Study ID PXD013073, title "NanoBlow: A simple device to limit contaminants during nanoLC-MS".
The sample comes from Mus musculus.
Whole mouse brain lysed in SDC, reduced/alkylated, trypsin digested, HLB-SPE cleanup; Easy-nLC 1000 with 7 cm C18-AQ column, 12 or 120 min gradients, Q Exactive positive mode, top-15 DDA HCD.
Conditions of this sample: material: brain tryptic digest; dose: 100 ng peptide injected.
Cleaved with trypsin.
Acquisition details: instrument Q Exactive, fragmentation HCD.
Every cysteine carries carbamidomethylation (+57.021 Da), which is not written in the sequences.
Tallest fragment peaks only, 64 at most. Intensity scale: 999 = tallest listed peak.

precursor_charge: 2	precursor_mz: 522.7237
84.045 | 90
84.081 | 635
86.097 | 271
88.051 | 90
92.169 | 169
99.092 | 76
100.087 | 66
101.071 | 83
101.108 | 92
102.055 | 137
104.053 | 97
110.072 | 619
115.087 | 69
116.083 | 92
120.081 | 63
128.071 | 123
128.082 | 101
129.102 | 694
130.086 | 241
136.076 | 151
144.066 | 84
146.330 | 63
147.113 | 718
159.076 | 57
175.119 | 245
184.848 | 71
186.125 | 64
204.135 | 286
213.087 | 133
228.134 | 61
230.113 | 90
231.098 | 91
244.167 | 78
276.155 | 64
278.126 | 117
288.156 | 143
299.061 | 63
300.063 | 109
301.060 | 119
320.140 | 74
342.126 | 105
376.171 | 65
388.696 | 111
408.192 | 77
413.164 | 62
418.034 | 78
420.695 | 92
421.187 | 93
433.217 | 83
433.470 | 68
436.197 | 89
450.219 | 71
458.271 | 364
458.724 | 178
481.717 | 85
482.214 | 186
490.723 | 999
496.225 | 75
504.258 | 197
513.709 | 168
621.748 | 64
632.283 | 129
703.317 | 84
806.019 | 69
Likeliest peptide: M[Oxidation]GHAHSGM[Oxidation]GK (prob. 0.99)
Chemical formula: C40H65N15O14S2 | Error: +4.9 ppm | Species: Mus musculus | Order not shown by the fragments: M1-G2, H5-S6, G7-M8
Peak assignments:
m/z 490.723: precursor-CH4SO 2+
m/z 147.113: y1
m/z 129.102: y1-H2O
m/z 84.081: imm. K-NH3
m/z 110.072: imm. H
m/z 204.135: y2
m/z 130.086: y1-NH3
m/z 513.709: precursor-H2O 2+
m/z 632.283: y6
m/z 278.126: b3-CH4SO
m/z 388.696: y8-CH4SO 2+
m/z 342.126: b3
m/z 104.053: imm. M
m/z 101.108: imm. K
m/z 420.695: y8 2+
m/z 703.317: y7
m/z 408.192: y4
m/z 186.125: y2-H2O
m/z 413.164: b4